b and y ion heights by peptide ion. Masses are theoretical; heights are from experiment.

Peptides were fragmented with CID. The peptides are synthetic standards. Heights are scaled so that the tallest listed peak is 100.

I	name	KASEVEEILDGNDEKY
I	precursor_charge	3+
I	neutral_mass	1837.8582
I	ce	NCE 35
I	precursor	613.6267
peak         m/z          intensidad % asignación
===================================================
1            182.081      4            y1
2            200.139      1            b2
3            220.113      1            y3 2+
4            258.145      1            b5 2+
5            287.171      1            b3
6            310.176      5            y2
7            334.648      1            y5 2+
8            363.159      1            y6 2+
9            387.187      2            b7 2+
10           416.214      1            b4
11           420.672      5            y7 2+
12           439.219      2            y3
13           443.729      8            b8 2+
14           477.214      5            y8 2+
15           500.271      10           b9 2+
16           515.282      3            b5
17           533.756      2            y9 2+
18           554.246      3            y4
19           557.785      16           b10 2+
20           586.296      3            b11 2+
21           598.278      2            y10 2+
22           643.317      3            b12 2+
23           644.325      2            b6
24           668.289      3            y5
25           700.831      5            b13 2+
26           712.333      1            y12 2+
27           725.310      12           y6
28           765.352      20           b14 2+
29           773.368      9            b7
30           776.854      1            y13 2+
31           820.370      10           y14 2+
32           829.399      100          b15 2+
33           840.337      20           y7
34           855.889      1            y15 2+
35           886.452      14           b8
36           953.421      6            y8
37           999.536      4            b9
38           1066.505     1            y9
39           1114.563     1            b10
40           1171.584     1            b11
41           1195.548     1            y10
42           1285.627     1            b12
43           1400.654     1            b13
44           1529.697     1            b14

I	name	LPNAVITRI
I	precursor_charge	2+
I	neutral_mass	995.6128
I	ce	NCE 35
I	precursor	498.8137
peak         m/z          intensidad % asignación
===================================================
1            211.144      4            b2
2            288.203      3            y2
3            301.205      1            y5 2+
4            325.187      3            b3
5            389.251      21           y3
6            393.745      2            y7 2+
7            396.224      10           b4
8            433.266      27           b8 2+
9            442.272      100          y8 2+
10           502.335      5            y4
11           601.403      30           y5
12           608.377      4            b6
13           672.440      11           y6
14           709.424      1            b7
15           786.483      21           y7
16           865.525      1            b8
17           883.536      4            y8

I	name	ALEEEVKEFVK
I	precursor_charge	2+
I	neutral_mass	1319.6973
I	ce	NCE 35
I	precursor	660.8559
peak         m/z          intensidad % asignación
===================================================
1            185.128      1            b2
2            246.181      8            y2
3            314.171      8            b3
4            375.231      5            y6 2+
5            393.250      26           y3
6            400.213      2            b7 2+
7            439.753      1            y7 2+
8            443.214      8            b4
9            464.735      1            b8 2+
10           504.274      47           y8 2+
11           522.292      52           y4
12           538.269      2            b9 2+
13           568.795      100          y9 2+
14           572.256      20           b5
15           587.803      2            b10 2+
16           625.337      20           y10 2+
17           650.387      55           y5
18           671.325      23           b6
19           749.456      54           y6
20           799.420      5            b7
21           878.498      54           y7
22           928.462      30           b8
23           1007.541     67           y8
24           1075.531     26           b9
25           1136.583     51           y9
26           1174.599     44           b10

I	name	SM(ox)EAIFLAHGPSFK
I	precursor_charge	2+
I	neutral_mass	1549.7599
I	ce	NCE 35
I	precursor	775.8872
peak         m/z          intensidad % asignación
===================================================
1            235.075      4            b2
2            294.181      4            y2
3            364.117      7            b3
4            372.195      3            y7 2+
5            381.213      3            y3
6            435.154      20           b4
7            478.266      19           y4
8            502.272      3            y9 2+
9            508.747      1            b9 2+
10           535.287      55           y5
11           537.258      4            b10 2+
12           548.238      12           b5
13           558.814      2            y10 2+
14           594.332      8            y11 2+
15           629.300      1            b12 2+
16           658.854      22           y12 2+
17           672.346      50           y6
18           695.307      12           b6
19           702.834      3            b13 2+
20           732.371      5            y13 2+
21           808.391      8            b7
22           856.468      45           y8
23           879.428      10           b8
24           1003.536     100          y9
25           1016.487     33           b9
26           1073.508     15           b10
27           1116.620     31           y10
28           1170.561     2            b11
29           1187.657     14           y11
30           1257.593     2            b12
31           1316.700     12           y12
32           1404.662     6            b13

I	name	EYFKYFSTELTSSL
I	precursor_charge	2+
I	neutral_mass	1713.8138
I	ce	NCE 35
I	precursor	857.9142
peak         m/z          intensidad % asignación
===================================================
1            293.113      5            b2
2            306.166      16           y3
3            407.214      30           y4
4            440.182      14           b3
5            483.224      4            b7 2+
6            520.298      38           y5
7            568.277      19           b4
8            598.269      13           b9 2+
9            638.327      6            y11 2+
10           649.340      71           y6
11           705.335      34           b11 2+
12           711.861      41           y12 2+
13           731.340      59           b5
14           748.851      17           b12 2+
15           750.388      51           y7
16           792.367      55           b13 2+
17           793.393      16           y13 2+
18           837.420      100          y8
19           878.408      82           b6
20           965.440      40           b7
21           984.488      49           y9
22           1066.488     68           b8
23           1147.552     34           y10
24           1195.531     52           b9
25           1275.647     29           y11
26           1308.615     67           b10
27           1409.662     39           b11
28           1422.715     14           y12
29           1496.694     18           b12
30           1583.726     1            b13
31           1585.778     1            y13